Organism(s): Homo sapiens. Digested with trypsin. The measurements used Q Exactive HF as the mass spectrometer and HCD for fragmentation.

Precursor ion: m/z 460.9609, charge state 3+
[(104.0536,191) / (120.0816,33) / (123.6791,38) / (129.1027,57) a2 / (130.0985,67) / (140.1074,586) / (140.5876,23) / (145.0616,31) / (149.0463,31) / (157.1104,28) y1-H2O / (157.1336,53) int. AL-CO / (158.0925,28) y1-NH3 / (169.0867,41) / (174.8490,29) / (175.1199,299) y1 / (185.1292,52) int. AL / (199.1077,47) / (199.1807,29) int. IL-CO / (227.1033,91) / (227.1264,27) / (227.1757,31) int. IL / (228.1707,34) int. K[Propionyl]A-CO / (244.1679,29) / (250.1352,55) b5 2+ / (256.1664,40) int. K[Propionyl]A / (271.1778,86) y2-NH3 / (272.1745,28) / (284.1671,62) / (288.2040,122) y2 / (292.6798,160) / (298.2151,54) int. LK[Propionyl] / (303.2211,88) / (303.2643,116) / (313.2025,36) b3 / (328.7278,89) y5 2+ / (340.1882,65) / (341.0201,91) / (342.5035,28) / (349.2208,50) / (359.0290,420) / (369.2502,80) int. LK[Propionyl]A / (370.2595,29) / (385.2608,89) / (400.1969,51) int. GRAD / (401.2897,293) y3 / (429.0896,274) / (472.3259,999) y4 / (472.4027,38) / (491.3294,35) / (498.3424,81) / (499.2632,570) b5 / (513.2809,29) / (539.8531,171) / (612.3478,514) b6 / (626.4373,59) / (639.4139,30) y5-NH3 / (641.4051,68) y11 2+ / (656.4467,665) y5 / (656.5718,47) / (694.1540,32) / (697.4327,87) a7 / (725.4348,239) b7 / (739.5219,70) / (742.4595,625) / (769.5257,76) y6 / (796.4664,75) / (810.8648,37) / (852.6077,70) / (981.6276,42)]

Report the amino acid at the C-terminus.
It is arginine (R).

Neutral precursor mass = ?
Take the m/z, subtract 1.00728, multiply what remains by 3, and you get 1379.861 Da.

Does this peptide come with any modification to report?
Yes: propionylation on K8.

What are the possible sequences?
VGRADILK[Propionyl]ALIR
P(correct): 90%

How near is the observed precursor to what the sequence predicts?
The theoretical m/z is 460.9610, which gives an error of -0.3 ppm.

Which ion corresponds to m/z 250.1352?
At m/z 250.1352: b5 2+, corresponding to the first 5 residues (VGRAD), charge 2+.

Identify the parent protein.
Ankyrin repeat and SOCS box protein 1 (ASB1, Q9Y576), residues 154 to 165.